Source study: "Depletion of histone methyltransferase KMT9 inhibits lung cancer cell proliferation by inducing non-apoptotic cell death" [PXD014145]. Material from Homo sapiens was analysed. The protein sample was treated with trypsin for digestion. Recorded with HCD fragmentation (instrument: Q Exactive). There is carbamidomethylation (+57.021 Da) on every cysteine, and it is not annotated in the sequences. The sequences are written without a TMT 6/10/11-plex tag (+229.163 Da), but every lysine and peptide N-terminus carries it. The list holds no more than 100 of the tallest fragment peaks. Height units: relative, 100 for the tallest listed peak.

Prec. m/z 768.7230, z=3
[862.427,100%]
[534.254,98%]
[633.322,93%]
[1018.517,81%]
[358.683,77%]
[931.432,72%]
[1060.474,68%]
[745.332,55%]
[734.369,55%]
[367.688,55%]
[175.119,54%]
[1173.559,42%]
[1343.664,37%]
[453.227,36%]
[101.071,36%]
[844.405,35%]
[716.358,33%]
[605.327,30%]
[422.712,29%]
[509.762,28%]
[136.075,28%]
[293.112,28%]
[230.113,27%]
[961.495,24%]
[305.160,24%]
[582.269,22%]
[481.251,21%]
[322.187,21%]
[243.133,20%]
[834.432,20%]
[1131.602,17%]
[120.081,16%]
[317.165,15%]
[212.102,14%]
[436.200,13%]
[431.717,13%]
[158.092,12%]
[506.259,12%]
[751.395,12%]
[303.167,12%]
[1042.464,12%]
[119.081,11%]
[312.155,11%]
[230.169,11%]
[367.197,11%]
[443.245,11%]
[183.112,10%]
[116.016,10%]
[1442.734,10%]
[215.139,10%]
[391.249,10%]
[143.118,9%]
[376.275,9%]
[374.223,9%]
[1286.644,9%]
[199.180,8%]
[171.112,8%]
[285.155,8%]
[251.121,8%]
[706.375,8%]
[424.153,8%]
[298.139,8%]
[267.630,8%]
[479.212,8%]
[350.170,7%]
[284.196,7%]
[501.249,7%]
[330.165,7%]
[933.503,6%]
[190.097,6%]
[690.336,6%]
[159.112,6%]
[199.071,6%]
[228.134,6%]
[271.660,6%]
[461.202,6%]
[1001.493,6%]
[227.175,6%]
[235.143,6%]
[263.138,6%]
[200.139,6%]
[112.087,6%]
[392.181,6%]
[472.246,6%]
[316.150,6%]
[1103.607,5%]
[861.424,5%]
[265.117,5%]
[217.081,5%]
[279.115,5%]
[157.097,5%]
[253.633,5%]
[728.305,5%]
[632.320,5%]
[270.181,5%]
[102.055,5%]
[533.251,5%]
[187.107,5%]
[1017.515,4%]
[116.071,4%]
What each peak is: {"175.119": "y_1", "322.187": "y_2", "453.227": "y_3", "582.269": "y_4", "745.332": "y_5", "844.405": "y_6", "931.432": "y_7", "1060.474": "y_8", "1173.559": "y_9", "1286.644": "y_10", "1343.664": "y_11", "1442.734": "y_12", "374.223": "b_2", "534.254": "b_3", "633.322": "b_4", "734.369": "b_5", "862.427": "b_6", "961.495": "b_7", "1018.517": "b_8", "1131.602": "b_9", "158.092": "y_1-NH3", "305.160": "y_2-NH3", "436.200": "y_3-NH3", "728.305": "y_5-NH3", "1042.464": "y_8-H2O", "716.358": "b_5-H2O", "1001.493": "b_8-NH3", "506.259": "a_3", "605.327": "a_4", "706.375": "a_5", "834.432": "a_6", "933.503": "a_7", "1103.607": "a_9", "143.118": "internal-GL-CO", "157.097": "internal-VG", "159.112": "internal-SV-CO", "171.112": "internal-GL", "187.107": "internal-SV", "199.071": "internal-ES-H2O", "199.180": "internal-LL-CO", "200.139": "internal-QV-CO", "212.102": "internal-TQ-H2O", "215.139": "internal-LE-CO", "217.081": "internal-ES", "227.175": "internal-LL", "228.134": "internal-QV", "230.113": "internal-TQ", "235.143": "internal-VY-CO", "243.133": "internal-LE", "251.121": "internal-MF-CO", "263.138": "internal-VY", "265.117": "internal-YE-CO", "270.181": "internal-VGL", "279.115": "internal-MF", "284.196": "internal-GLL", "285.155": "internal-QVG", "293.112": "internal-YE", "298.139": "internal-ESV-H2O", "312.155": "internal-LES-H2O", "316.150": "internal-ESV", "330.165": "internal-LES", "350.170": "internal-SVY", "392.181": "internal-VYE", "424.153": "internal-YEM", "479.212": "internal-ESVY", "101.071": "imm. Q", "102.055": "imm. E", "112.087": "imm. R-NH3", "120.081": "imm. F", "136.075": "imm. Y", "230.169": "intact tag"}
Candidate: GSCVTQVGLLESVYEMFR [99%]
Chemical formula: C98[13C]4H163N24[15N]O31S2
Mass error: -0.9 ppm
Matched intensity: 79%
Bond coverage: 16 of 17
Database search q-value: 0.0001
Taxon: Homo sapiens
Residues whose order the peaks leave open: G1-S2